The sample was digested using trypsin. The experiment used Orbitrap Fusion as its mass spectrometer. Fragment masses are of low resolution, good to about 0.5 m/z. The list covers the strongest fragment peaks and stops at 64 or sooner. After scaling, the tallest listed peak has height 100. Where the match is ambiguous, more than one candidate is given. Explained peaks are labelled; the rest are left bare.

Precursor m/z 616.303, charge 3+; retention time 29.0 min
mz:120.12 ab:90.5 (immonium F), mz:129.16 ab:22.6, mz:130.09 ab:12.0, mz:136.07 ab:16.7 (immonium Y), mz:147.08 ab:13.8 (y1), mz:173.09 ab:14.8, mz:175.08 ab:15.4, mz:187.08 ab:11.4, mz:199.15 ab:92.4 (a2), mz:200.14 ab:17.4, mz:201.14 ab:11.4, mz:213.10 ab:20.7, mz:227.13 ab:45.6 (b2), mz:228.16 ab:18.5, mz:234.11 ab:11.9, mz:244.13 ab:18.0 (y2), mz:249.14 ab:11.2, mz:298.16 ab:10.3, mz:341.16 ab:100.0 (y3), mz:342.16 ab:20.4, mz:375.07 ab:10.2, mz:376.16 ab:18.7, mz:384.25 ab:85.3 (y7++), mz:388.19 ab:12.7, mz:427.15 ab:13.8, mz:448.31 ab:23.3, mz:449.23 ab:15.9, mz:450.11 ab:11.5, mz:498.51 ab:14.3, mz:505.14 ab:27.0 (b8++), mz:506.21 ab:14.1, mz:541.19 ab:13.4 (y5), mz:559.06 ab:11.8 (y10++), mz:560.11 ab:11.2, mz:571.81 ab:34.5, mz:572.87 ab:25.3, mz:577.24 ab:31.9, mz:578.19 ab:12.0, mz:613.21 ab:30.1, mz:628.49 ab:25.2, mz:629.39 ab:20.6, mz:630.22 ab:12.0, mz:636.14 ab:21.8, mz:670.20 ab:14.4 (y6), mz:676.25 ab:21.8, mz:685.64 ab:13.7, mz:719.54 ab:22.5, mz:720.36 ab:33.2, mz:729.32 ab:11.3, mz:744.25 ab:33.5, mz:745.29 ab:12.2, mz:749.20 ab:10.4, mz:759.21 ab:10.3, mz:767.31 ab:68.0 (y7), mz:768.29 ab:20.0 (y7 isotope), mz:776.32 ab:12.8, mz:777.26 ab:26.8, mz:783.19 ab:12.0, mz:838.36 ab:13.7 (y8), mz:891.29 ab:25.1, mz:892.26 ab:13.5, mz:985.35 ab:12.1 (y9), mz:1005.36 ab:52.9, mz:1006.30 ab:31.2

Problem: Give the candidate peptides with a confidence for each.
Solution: LLPDYEMFAPEAEPPK [high]

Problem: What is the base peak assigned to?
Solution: What appears at m/z 341.16 is y3, namely the last 3 residues (PPK), charge 1+.